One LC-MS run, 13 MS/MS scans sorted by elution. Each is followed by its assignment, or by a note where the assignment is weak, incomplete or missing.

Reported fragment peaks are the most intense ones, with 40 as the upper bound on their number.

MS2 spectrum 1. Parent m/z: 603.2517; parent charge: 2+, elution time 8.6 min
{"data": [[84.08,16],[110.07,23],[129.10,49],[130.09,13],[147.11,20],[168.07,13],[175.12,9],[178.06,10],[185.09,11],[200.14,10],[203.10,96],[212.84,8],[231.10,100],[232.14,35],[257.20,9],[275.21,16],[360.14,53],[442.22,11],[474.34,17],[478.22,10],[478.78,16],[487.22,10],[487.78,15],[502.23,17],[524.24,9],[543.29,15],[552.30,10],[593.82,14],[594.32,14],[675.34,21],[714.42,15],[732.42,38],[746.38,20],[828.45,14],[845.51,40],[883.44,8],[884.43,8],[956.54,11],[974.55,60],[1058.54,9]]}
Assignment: C[Carbamidomethyl]C[Carbamidomethyl]HASAVADGR picked at isotope +2
ID confidence: more likely than not, 75%
Runners-up: none close
Peak annotations:
- imm(H), 110.07
- y1, 175.12
- y2, 232.14
- y9 2+, 442.22
- y7, 675.34
- y8, 746.38
- y9, 883.44

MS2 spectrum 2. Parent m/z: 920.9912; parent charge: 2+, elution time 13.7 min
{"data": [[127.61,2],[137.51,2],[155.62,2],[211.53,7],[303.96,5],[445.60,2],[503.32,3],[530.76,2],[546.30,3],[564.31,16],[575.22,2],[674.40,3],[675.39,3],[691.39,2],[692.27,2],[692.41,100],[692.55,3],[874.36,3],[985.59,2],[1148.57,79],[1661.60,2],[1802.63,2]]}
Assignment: unassigned

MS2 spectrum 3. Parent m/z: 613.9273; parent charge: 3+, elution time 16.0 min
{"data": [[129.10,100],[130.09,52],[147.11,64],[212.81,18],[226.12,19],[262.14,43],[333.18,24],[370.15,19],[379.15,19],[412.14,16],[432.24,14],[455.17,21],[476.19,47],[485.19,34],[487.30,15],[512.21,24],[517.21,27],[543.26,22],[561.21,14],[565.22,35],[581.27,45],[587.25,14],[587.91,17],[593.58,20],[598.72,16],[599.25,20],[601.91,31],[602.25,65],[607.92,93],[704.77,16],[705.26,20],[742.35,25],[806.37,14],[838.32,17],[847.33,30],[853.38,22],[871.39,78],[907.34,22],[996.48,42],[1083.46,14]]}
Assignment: QREEQAEPDGTEVADK and a calcium ion in place of two protons (+37.947 Da), position not fixed by the fragments
ID confidence: highly likely, 90%
Runners-up: none close
Peak annotations:
- y1-H2O, 129.10
- y1-NH3, 130.09
- y1, 147.11
- y2, 262.14
- y3, 333.18
- y7-H2O 2+, 370.15
- y7 2+, 379.15
- y4, 432.24
- y9-H2O 2+, 476.19
- y9 2+, 485.19
- p-H2O 3+, 607.92
- b12 2+, 704.77
- b12 2+ 13C, 705.26
- b6, 742.35
- b15-H2O 2+, 838.32
- b15 2+, 847.33
- b7-H2O, 853.38
- b7, 871.39

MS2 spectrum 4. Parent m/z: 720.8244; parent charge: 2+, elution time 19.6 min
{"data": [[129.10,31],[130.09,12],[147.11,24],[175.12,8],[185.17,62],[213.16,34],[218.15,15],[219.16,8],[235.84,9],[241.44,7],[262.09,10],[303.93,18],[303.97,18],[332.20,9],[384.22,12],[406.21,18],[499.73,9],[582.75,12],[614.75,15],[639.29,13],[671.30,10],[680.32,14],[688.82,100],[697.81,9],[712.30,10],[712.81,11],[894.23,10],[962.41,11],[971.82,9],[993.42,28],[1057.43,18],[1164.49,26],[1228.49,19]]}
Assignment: VLGNPSNEEM[Oxidation]NAK plus a sodium ion in place of a proton (+21.982 Da), site not determined
ID confidence: more likely than not, 75%
Runners-up: VLGNP[Oxidation]SNEEMNAK with a sodium ion in place of a proton (+21.982 Da) (unlocalised) - less likely, 10%
Positional isomers that this scan does not fully resolve.
Peak annotations under the best match:
- y1-H2O, 129.10
- y1-NH3, 130.09
- y1, 147.11
- a2, 185.17
- b2, 213.16
- y2, 218.15
- y3, 332.20
- b4, 384.22
- y11-CH4SO 2+, 582.75
- y11 2+, 614.75
- y12 2+, 671.30
- p-CH4SO 2+, 688.82
- b9, 962.41
- y9-CH4SO, 993.42
- y9, 1057.43
- y11-CH4SO, 1164.49
- y11, 1228.49

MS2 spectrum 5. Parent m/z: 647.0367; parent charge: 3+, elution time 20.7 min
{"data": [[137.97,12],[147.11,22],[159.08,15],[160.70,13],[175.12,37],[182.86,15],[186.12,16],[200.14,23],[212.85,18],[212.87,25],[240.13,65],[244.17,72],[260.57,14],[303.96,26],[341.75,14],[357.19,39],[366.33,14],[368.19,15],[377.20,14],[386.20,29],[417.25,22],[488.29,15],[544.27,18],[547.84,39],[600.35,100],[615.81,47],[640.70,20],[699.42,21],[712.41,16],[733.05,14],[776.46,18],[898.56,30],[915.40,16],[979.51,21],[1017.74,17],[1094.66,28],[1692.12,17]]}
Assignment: EKQQVTEPVAKVPMKPK picked at isotope +2
ID confidence: almost certain, 99%
Runners-up: none close
Peak annotations:
- y1, 147.11
- int(AK), 200.14
- b2-H2O, 240.13
- y2, 244.17
- int(PMK), 357.19
- b3-H2O, 368.19
- b3, 386.20
- y10 2+, 547.84
- y5, 600.35
- p-NH3 3+, 640.70
- y6, 699.42
- y13 2+, 712.41
- y14 2+, 776.46
- y8, 898.56
- y10, 1094.66

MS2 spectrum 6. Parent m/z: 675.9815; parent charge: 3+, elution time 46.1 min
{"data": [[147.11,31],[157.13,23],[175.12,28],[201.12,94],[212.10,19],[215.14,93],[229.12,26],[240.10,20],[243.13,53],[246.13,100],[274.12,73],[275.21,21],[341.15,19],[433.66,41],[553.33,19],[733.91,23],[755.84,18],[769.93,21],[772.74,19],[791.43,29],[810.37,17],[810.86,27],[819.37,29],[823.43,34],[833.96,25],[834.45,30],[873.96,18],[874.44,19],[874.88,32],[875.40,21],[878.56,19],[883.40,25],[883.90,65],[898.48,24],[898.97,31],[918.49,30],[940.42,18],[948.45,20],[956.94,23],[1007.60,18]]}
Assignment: LEQQVDDLEGSLEQEKK with a calcium ion in place of two protons (+37.947 Da) (unlocalised)
ID confidence: about even, 40%
Runners-up: none close
Peak annotations:
- y1, 147.11
- a2, 215.14
- b2, 243.13
- y2, 275.21
- y13-NH3 2+, 755.84
- y14-H2O 2+, 819.37
- y15-H2O 2+, 883.40
- y15-NH3 2+, 883.90
- y8, 918.49
- b16 2+, 940.42

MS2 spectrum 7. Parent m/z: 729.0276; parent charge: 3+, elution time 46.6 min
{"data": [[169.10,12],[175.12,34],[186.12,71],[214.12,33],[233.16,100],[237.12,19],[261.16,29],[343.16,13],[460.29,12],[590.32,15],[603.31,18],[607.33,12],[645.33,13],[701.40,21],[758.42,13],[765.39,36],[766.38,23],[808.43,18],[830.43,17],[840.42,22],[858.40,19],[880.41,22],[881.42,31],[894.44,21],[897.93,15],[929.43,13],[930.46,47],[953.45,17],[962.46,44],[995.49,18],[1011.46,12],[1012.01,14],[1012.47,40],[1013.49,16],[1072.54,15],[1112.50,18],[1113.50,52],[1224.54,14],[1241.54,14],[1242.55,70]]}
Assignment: FIEDLRSQEATEGTM[Oxidation]ATLR picked at isotope +1
ID confidence: almost certain, 99%
Runners-up: none close
Peak annotations:
- y1, 175.12
- y3-H2O 2+, 186.12
- a2, 233.16
- b2, 261.16
- y4, 460.29
- y5, 607.33
- y7-CH4SO, 701.40
- y7, 765.39
- y15-CH4SO 2+, 808.43
- y15 2+, 840.42
- y8, 894.44
- y16 2+, 897.93
- y17-CH4SO 2+, 930.46
- y17-H2O 2+, 953.45
- y17 2+, 962.46
- y9, 995.49

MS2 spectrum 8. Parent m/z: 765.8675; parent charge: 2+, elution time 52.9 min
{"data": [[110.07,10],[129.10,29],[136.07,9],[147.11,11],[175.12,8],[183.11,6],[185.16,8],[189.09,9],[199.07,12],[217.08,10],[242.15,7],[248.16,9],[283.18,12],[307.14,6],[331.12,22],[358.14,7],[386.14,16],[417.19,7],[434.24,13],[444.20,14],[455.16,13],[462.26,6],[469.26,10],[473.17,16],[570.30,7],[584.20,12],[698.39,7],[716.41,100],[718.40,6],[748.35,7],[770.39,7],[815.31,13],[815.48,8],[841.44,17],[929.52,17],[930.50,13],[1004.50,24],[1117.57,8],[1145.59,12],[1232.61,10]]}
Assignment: C[Pyro-carbamidomethyl]EISENVPGKWTK
ID confidence: more likely than not, 70%
Runners-up: none close
Peak annotations:
- y1-H2O, 129.10
- y1, 147.11
- int(SE-CO), 189.09
- int(SE-H2O), 199.07
- int(SE), 217.08
- y2, 248.16
- int(PGK), 283.18
- int(SEN), 331.12
- a3, 358.14
- b3, 386.14
- y3, 434.24
- int(ISEN), 444.20
- b4-H2O, 455.16
- int(PGKW), 469.26
- b4, 473.17
- int(PGKWT), 570.30
- b5-H2O, 584.20
- y6, 716.41
- b7, 815.31
- y7, 815.48
- y8, 929.52
- y10, 1145.59

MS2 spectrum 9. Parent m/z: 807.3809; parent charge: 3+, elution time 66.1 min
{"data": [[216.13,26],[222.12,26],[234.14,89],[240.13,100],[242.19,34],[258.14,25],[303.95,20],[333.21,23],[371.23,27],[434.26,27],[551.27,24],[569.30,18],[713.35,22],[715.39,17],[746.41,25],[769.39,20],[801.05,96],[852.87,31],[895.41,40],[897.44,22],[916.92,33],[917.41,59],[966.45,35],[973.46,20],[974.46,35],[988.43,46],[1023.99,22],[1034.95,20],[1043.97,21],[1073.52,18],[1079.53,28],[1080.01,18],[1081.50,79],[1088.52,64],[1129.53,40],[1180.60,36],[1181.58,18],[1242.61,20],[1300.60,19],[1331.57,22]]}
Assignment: not identified

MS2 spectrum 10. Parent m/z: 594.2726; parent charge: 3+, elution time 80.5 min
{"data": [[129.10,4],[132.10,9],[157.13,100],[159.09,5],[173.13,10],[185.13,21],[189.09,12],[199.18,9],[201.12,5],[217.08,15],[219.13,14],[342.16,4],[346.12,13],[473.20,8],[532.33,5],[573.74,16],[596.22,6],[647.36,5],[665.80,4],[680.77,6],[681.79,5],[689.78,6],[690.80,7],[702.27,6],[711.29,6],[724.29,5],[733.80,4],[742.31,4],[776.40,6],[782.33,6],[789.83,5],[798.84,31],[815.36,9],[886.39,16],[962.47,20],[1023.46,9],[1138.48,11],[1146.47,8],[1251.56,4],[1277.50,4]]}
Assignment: AISEELDHALNDMTSI + a sodium ion in place of a proton (+21.982 Da) (site open)
ID confidence: highly likely, 90%
Runners-up: none close
Peak annotations:
- y1, 132.10
- a2, 157.13
- b2, 185.13
- int(TS), 189.09
- y2-H2O, 201.12
- int(SE), 217.08
- y2, 219.13
- int(SEE), 346.12
- b12 2+, 665.80
- y12 2+, 690.80
- y6, 702.27
- y14-H2O 2+, 789.83
- y14 2+, 798.84
- y7, 815.36
- y8, 886.39
- y9, 1023.46
- y10, 1138.48
- y11, 1251.56

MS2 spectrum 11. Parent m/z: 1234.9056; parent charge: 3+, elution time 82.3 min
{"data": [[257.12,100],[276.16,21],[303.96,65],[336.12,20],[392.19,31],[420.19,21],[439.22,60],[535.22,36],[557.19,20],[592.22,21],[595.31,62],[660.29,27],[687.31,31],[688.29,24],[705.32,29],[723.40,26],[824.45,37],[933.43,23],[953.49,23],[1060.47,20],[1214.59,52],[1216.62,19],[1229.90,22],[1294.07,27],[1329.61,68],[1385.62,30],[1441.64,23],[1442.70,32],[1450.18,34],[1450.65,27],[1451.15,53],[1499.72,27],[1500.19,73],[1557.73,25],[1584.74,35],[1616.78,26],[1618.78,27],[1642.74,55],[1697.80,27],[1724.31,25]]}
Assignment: AGQYDGLVELATIC[Carbamidomethyl]ALC[Carbamidomethyl]NDSSLDFNETKGVYEK + a sodium ion in place of a proton (+21.982 Da) (site open)
ID confidence: highly likely, 90%
Runners-up: none close
Peak annotations:
- b3, 257.12
- y2, 276.16
- int(YDG), 336.12
- a4, 392.19
- b4, 420.19
- y3, 439.22
- b5, 535.22
- y5, 595.31
- b7-H2O, 687.31
- b7-NH3, 688.29
- b7, 705.32
- y6, 723.40
- y7, 824.45
- b9, 933.43
- y8, 953.49
- y10, 1214.59
- y11, 1329.61
- y24 2+, 1385.62
- y25-NH3 2+, 1441.64
- y12, 1442.70
- y25 2+, 1450.18
- y26 2+, 1499.72
- y28 2+, 1584.74
- y14, 1616.78

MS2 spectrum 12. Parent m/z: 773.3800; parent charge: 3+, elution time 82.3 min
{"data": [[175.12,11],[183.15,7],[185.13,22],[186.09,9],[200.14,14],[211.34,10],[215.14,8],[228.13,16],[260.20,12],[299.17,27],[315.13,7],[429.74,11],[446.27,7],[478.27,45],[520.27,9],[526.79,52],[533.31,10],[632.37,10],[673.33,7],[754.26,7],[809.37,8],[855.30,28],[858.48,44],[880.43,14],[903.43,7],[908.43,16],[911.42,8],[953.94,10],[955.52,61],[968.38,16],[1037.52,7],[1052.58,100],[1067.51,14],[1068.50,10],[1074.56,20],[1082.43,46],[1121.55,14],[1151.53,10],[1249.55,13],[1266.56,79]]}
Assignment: unassigned

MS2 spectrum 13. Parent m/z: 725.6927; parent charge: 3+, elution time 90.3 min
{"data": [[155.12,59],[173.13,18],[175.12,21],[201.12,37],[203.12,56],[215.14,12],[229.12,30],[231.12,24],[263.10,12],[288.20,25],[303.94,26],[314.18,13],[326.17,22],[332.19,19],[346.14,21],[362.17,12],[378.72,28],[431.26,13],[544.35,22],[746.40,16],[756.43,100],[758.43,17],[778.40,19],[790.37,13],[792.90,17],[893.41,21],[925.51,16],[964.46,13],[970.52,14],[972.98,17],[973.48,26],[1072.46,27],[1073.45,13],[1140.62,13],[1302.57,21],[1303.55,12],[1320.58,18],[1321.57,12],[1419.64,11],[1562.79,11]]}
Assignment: VMDFVTDLEFTVPDLVQGK and a sodium ion in place of a proton (+21.982 Da), position not fixed by the fragments
ID confidence: about even, 40%
Runners-up: none close
Peak annotations:
- int(VT-CO), 173.13
- int(VT), 201.12
- a2, 203.12
- int(DL), 229.12
- b2, 231.12
- int(DF), 263.10
- y3-H2O, 314.18
- int(PDL), 326.17
- y3, 332.19
- b3, 346.14
- int(DFV), 362.17
- y7 2+, 378.72
- y4, 431.26
- y5, 544.35
- y7, 756.43
- y17-NH3 2+, 964.46
- y17 2+, 972.98
- y17 2+ 13C, 973.48
- b9, 1072.46
- b11-H2O, 1302.57
- b11, 1320.58
- b12, 1419.64

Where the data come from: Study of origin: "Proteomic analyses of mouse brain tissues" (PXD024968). Biological source: Mus musculus. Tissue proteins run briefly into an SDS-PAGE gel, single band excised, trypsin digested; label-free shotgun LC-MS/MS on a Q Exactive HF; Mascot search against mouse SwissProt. Protease for the digest: trypsin. Recorded with HCD fragmentation (instrument: Q Exactive HF).